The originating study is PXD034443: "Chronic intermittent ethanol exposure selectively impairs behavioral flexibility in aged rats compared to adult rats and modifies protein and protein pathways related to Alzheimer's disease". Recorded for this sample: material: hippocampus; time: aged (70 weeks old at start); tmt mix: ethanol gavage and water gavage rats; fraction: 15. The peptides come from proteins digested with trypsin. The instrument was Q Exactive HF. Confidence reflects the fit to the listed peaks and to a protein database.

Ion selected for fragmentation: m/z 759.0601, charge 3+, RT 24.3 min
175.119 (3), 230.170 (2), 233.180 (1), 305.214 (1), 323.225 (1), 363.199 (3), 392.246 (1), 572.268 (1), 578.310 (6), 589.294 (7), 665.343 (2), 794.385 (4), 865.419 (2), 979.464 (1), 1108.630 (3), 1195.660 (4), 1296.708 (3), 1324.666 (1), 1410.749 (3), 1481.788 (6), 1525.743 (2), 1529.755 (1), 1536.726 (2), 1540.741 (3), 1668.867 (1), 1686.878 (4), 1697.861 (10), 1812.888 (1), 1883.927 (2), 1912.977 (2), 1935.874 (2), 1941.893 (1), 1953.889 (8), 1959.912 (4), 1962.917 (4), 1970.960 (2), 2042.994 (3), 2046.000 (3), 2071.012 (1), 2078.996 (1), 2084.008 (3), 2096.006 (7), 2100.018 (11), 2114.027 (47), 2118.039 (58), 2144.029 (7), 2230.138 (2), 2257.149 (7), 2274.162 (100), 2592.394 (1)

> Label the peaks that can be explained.
y1 +R (175.119); y3 +ST (363.199); y5 +PE (589.294); y7 +SK(tmtpro) (1108.630); y8 +S (1195.660); y9 +T (1296.708); y10 +N (1410.749); y11 +A (1481.788); y13 +SE (1697.861); y14 +D (1812.888); y15 +A (1883.927); b1 +(tmtpro)-S (392.246); b3 +AD (578.310); b4 +S (665.343); b5 +E (794.385); b6 +A (865.419); b7 +N (979.464); b11 (1686.878); b13 +PE (1912.977); y5-17 (572.268); b11-18 (1668.867); intact tag (305.214)

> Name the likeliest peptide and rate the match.
1. (tmtpro)-SADSEANTSSK(tmtpro)PESTR (confidence 0.99)

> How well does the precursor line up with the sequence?
The deviation from the calculated m/z of 759.0601 is 0.0 ppm.